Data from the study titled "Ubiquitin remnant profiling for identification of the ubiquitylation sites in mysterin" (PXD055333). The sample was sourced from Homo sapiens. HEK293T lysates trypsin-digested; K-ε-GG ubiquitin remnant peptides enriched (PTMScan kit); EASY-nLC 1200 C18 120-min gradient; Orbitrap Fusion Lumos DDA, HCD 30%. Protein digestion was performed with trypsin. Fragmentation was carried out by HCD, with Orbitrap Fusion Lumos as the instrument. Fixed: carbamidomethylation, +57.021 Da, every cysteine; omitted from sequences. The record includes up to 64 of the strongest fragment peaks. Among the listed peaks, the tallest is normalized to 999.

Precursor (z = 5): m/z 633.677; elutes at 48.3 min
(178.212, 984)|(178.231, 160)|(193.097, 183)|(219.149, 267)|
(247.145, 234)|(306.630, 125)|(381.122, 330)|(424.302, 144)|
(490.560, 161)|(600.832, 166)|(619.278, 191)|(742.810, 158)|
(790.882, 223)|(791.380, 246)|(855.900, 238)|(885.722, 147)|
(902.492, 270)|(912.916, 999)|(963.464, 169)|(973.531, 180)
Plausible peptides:
#1 GYCPDCNQVFVDETSTQNHK(+114.04)QNSGHK: low
#2 GYCPDCNQVFVDETSTQNHKQNSGHK(+114.04): very low
Fragment matches for the first candidate: 790.88 is y13++, 912.92 is y15++, 381.12 is b3, 193.10 is a2, 791.38 is y13++ iso1